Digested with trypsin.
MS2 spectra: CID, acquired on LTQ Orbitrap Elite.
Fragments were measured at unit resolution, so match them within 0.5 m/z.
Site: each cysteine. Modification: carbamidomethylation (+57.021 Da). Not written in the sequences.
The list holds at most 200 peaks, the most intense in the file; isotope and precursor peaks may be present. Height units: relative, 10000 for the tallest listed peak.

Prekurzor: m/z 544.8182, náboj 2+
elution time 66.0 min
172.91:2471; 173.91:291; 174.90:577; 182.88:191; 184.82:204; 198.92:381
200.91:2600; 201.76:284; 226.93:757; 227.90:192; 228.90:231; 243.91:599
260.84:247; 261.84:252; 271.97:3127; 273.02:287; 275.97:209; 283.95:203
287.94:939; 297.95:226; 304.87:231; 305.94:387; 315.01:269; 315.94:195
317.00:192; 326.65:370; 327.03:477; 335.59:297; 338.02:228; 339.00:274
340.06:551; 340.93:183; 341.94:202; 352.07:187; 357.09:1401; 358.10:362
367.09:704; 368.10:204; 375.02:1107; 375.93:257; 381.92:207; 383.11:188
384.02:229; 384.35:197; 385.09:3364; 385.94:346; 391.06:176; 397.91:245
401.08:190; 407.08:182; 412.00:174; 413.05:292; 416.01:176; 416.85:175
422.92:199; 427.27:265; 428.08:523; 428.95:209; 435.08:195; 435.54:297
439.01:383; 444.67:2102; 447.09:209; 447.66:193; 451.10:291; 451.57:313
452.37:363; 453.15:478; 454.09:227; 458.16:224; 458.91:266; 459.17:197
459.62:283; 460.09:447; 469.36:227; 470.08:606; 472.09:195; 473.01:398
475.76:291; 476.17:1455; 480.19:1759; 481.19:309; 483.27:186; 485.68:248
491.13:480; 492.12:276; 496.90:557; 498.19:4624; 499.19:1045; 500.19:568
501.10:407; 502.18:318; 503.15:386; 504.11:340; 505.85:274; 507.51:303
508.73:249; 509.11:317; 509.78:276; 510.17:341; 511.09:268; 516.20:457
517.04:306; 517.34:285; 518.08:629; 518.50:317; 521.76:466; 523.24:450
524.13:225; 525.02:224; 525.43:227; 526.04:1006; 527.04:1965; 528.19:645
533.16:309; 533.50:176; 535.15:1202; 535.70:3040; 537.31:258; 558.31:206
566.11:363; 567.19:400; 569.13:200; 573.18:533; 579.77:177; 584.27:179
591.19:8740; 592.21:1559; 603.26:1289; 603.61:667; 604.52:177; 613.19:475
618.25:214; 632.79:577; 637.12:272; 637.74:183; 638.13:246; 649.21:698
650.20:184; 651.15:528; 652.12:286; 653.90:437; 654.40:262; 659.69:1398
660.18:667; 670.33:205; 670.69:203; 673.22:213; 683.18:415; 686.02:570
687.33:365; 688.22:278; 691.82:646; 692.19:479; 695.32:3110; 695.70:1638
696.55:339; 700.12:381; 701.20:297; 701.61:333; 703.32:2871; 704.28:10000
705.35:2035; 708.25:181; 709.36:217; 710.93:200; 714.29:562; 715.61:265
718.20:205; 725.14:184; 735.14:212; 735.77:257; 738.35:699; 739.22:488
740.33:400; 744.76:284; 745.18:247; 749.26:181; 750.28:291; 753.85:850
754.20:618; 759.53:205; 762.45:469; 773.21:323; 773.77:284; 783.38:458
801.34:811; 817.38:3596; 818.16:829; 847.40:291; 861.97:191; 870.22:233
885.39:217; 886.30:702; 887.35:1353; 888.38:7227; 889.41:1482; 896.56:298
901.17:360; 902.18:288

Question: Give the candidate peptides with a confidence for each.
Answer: SLALIDTSLR
Posterior probability: 99%

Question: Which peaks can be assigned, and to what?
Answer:
y6	704.28
y5	591.19
y8	888.38
b5	498.19
y7	817.38
b4	385.09
b3	271.97
parent-H2O^2	535.70
b2	200.91
a2	172.91
y8^2	444.67
y6+i	705.35
b5-H2O	480.19
y5+i	592.21
y8+i	889.41
y4	476.17
a4 or y3-H2O	357.09
y3	375.02
b5+i	499.19
y2	287.94
b8	801.34
b4-H2O	367.09
b7	714.29
b6	613.19
b4+i	385.94
b5-H2O+i	481.19
y3+i	375.93
b4-H2O+i	368.10

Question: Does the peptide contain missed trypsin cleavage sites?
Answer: None were missed.

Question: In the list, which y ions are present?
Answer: y2, y3, y4, y5, y6, y7 and y8.

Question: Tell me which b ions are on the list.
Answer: b2, b3, b4, b5, b6, b7 and b8.